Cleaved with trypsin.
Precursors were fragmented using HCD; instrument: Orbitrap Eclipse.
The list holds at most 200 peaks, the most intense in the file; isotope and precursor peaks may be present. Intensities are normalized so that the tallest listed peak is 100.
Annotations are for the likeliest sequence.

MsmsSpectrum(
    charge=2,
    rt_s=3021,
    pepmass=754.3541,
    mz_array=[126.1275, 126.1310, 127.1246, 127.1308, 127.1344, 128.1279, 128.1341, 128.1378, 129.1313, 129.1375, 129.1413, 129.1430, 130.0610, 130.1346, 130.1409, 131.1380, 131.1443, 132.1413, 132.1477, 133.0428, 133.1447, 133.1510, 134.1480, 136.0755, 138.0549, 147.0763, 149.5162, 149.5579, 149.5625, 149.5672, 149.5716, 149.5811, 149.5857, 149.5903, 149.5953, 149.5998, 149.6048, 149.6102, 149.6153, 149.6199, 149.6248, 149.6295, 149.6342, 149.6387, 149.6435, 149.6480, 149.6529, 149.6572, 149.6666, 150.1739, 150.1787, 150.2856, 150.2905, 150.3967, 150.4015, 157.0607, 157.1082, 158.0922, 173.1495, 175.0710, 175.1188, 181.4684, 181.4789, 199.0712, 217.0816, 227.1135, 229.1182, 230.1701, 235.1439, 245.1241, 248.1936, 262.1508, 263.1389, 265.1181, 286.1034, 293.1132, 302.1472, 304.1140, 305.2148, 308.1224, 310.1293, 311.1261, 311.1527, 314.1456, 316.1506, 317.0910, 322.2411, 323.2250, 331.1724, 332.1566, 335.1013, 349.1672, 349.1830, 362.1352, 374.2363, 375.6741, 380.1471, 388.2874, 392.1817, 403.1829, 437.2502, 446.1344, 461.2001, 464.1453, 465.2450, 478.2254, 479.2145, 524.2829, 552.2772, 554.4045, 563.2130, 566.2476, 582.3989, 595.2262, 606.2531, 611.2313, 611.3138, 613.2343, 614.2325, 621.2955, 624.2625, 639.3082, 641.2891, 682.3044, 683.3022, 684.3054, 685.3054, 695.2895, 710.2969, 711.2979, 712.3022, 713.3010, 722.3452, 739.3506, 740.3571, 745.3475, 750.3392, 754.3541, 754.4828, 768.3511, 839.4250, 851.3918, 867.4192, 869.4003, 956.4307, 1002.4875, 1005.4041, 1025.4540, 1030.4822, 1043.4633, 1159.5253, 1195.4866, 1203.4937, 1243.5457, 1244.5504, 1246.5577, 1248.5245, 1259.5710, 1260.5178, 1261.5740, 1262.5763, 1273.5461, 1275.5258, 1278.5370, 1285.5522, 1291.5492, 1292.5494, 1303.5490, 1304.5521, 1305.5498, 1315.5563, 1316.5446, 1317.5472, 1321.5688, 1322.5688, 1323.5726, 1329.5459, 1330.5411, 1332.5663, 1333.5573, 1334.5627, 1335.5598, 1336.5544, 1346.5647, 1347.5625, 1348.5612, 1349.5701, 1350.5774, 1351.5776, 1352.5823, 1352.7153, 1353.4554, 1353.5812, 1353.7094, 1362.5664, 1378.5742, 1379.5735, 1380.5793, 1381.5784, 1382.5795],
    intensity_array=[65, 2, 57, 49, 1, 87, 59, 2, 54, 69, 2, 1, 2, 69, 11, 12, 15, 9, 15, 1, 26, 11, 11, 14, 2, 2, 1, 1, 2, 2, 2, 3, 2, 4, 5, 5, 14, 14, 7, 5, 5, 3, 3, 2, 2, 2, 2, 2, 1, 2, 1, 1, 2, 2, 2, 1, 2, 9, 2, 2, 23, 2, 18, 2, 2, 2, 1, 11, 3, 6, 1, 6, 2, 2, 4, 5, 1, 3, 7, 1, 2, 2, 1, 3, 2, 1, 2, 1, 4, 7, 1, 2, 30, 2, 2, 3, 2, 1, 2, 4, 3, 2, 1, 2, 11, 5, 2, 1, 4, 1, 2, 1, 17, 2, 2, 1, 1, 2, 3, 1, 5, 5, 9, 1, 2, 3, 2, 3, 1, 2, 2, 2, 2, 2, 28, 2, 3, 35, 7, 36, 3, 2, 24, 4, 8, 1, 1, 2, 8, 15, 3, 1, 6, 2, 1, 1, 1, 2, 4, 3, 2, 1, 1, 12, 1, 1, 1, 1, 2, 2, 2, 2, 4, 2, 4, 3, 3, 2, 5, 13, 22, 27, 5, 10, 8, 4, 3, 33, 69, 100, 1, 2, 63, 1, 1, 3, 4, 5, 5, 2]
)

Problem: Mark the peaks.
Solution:
y1 +R: 175.1188
y2 +S: 262.1508
y3 +S: 349.1830
y4 +E: 478.2254
y5 +Y: 641.2891
y6 +V: 740.3571
y7 +E: 869.4003
y8 +S: 956.4307
y9 +S: 1043.4633
b1 +(tmtpro)-C(cam): 465.2450
b2 +S: 552.2772
b3 +S: 639.3082
b4 +E: 768.3511
b5 +V: 867.4192
b6 +Y: 1030.4822
b7 +E: 1159.5253
b8 +S: 1246.5577
y1-18: 157.1082
y1-17: 158.0922
y2-17: 245.1241
y3-18: 331.1724
y3-17: 332.1566
y4-17: 461.2001
y5-17: 624.2625
y6-18: 722.3452
y7-18: 851.3918
y9-18: 1025.4540
b3-18: 621.2955
b4-18: 750.3392
a1: 437.2502
a2: 524.2829
a3: 611.3138
a5: 839.4250
a6: 1002.4875
prec-18^2: 745.3475
prec^2: 754.3541
int(SSE-18): 286.1034
int(SSE): 304.1140
int(SEV): 316.1506
int(YES-18): 362.1352
int(YES): 380.1471
int(EVY): 392.1817
int(SSEV): 403.1829
int(SEVY): 479.2145
imm(C(cam)): 133.0428
imm(Y): 136.0755
whole tag: 305.2148
reporter ion: 126.1275
reporter ion: 126.1310
reporter ion: 127.1246
reporter ion: 127.1308
reporter ion: 127.1344
reporter ion: 128.1279
reporter ion: 128.1341
reporter ion: 128.1378
reporter ion: 129.1313
reporter ion: 129.1375
reporter ion: 129.1413
reporter ion: 129.1430
reporter ion: 130.1346
reporter ion: 130.1409
reporter ion: 131.1380
reporter ion: 131.1443
reporter ion: 132.1413
reporter ion: 132.1477
reporter ion: 133.1447
reporter ion: 133.1510
reporter ion: 134.1480

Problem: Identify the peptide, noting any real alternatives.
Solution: (tmtpro)-C(cam)SSEVYESSR
Probability: 99%
Next best: nothing close